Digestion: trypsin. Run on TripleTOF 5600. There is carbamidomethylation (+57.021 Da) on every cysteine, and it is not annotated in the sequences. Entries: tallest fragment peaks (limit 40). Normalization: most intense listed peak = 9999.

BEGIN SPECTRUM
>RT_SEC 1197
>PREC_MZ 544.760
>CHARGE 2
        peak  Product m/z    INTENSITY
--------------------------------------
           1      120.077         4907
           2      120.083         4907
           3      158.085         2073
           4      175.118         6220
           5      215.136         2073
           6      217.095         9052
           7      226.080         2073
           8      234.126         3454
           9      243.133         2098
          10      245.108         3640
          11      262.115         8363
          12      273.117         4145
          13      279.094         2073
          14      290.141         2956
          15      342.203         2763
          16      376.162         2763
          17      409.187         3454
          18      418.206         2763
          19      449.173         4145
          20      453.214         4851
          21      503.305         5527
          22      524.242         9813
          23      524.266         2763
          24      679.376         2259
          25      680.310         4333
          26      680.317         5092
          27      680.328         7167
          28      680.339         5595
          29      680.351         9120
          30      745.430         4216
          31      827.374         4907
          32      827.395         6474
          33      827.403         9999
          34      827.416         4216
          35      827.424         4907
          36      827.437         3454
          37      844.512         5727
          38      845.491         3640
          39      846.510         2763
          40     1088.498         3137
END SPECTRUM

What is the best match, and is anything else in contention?
FNFGVAYDR
Probability: 0.99
Lower-ranked matches: none found

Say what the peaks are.
y(1) at 175.118; y(2) at 290.141; y(3) at 453.214; y(4) at 524.242; y(6) at 680.339; y(7) at 827.403; b(2) at 262.115; b(3) at 409.187; y(2)-17 at 273.117; b(4)-17 at 449.173; a(2) at 234.126; prec at 1088.498; int NFGV at 418.206; immonium F at 120.083